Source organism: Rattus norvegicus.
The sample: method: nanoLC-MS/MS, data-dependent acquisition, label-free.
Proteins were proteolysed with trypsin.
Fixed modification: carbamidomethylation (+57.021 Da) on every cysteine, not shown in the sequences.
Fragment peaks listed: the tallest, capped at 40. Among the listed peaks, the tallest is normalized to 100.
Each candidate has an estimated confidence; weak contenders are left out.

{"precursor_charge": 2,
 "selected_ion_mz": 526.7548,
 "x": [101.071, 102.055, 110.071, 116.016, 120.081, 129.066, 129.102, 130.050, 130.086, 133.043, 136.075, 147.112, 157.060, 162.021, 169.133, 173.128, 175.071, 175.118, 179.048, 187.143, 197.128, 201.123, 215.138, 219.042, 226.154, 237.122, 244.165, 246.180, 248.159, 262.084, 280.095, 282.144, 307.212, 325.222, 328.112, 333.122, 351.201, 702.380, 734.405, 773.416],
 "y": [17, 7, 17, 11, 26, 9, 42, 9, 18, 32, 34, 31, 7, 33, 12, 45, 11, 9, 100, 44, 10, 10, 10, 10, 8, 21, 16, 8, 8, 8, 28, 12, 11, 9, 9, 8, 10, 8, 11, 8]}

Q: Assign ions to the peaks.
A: {"y1": 179.048, "imm. C(cam)": 133.043, "y2": 280.095, "imm. F": 120.081, "b3-H2O": 307.212, "b3": 325.222, "b2": 226.154, "y3-H2O": 333.122, "b6": 702.380, "b7": 773.416, "y2-H2O": 262.084, "imm. E": 102.055}

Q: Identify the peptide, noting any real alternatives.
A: KPVTEFATC (0.99)

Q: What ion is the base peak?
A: m/z 179.048, ion y1, the last residue (C), charge 1+.